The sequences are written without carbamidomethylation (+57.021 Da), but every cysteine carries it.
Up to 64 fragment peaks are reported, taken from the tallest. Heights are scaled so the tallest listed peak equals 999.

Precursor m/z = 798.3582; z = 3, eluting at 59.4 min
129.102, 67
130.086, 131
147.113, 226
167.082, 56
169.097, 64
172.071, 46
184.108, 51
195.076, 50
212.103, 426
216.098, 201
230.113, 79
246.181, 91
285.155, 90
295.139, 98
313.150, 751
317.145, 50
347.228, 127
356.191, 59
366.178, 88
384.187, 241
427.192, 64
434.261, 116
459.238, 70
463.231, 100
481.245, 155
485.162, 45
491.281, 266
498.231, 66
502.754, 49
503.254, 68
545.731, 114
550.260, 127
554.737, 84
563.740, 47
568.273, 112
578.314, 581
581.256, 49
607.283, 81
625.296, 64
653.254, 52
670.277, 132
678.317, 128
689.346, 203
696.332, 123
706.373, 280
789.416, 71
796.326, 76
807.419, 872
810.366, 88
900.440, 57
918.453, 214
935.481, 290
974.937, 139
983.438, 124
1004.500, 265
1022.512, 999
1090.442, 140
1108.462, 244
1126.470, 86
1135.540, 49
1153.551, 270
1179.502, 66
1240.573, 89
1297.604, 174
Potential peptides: no peptide assigned

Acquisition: The sample comes from Homo sapiens. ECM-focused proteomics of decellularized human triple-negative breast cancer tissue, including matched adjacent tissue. The protein sample was treated with trypsin for digestion. MS used: Q Exactive.